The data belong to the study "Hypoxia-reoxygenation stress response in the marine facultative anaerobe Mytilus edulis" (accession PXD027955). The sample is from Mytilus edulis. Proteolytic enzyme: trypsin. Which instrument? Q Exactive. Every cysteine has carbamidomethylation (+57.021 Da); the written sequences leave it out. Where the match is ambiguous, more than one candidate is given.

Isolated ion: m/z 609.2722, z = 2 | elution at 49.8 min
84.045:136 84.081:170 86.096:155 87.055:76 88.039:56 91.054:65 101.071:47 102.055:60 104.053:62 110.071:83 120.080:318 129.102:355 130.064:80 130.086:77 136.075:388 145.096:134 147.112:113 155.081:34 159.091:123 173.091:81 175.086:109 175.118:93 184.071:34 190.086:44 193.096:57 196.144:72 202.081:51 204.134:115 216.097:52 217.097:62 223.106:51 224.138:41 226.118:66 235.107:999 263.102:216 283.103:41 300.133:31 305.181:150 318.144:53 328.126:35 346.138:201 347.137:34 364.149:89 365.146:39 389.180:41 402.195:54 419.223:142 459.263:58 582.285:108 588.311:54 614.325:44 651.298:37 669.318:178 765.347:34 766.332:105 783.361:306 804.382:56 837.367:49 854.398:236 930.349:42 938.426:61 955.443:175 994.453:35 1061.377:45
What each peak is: 147.112 [y1+ +K], 204.134 [y2+ +G], 305.181 [y3+ +T], 419.223 [y4+ +N], 582.285 [y5+ +Y], 669.318 [y6+ +S], 783.361 [y7+ +N], 854.398 [y8+ +A], 955.443 [y9+ +T], 263.102 [b2+ +DF], 364.149 [b3+ +T], 129.102 [y1-H2O+], 130.086 [y1-NH3+], 402.195 [y4-NH3+], 765.347 [y7-H2O+], 766.332 [y7-NH3+], 837.367 [y8-NH3+], 938.426 [y9-NH3+], 346.138 [b3-H2O+], 88.039 [a1+], 235.107 [a2+], 145.096 [int(TA-CO)], 155.081 [int(TA-H2O)], 173.091 [int(TA)], 184.071 [int(NS-H2O)], 202.081 [int(NS)], 216.097 [int(NT)], 347.137 [int(NSY-H2O)], 365.146 [int(NSY)], 84.081 [Imm-K-NH3], 87.055 [Imm-N], 120.080 [Imm-F], 136.075 [Imm-Y]
ID: DFTANSYNTGK
How sure: confident
Calculated mass: 1216.5360 Da
Error: -5.1 ppm
Matched intensity: 73%
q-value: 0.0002
Protein match: PLIN2 (MEDL_52588, A0A8S3UGE5)
Position in protein: 81-91
Taxon: Mytilus edulis
Observed mass: 1216.530 Da